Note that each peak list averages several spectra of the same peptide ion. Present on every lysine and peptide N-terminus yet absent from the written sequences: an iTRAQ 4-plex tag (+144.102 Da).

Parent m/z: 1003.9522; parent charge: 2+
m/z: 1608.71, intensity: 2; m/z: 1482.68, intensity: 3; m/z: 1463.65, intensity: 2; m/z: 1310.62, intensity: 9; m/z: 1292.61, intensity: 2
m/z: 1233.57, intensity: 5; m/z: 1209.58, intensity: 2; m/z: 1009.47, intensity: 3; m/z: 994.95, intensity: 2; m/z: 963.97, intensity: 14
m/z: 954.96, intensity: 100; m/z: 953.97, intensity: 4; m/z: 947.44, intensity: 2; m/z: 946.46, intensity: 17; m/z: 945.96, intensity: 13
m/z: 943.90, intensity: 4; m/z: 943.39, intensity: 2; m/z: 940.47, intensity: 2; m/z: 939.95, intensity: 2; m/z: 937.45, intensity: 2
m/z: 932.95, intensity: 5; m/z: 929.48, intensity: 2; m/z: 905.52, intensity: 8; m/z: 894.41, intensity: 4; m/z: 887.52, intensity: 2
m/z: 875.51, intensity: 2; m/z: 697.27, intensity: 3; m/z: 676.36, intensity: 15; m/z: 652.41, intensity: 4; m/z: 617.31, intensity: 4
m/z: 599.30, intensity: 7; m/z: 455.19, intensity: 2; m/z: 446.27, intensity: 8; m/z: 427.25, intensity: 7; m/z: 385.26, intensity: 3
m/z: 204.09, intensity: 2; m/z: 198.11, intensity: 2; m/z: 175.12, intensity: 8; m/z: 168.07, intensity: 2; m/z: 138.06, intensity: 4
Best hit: RGS[Phospho]GDTSISMDTEASIR (firm, 99%)
Elemental formula: C73[13C]3H132N24[15N]O34PS
Calculated mass: 2005.8898 Da
Bonds covered: 7 of 16
Protein: Leucine-rich repeat flightless-interacting protein 1 (Lrrfip1, Q3UZ39)
Location: 86-102
Assigned peaks: y1 at 175.12 | b3-H3PO4 at 427.25 | y4 at 446.27 | b5-H3PO4 at 599.30 | y6 at 676.36 | b5 at 697.27 | parent-H3PO4^2 at 954.96 | parent-H2O^2 at 994.95 | y9 at 1009.47 | y11 at 1209.58 | b11-H3PO4 at 1233.57 | y12-H2O at 1292.61 | y12 at 1310.62 | b13-H3PO4 at 1463.65 | y14 at 1482.68 | y16-H3PO4 at 1608.71

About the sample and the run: Material from Mus musculus was analysed. Precursor fragmentation: HCD.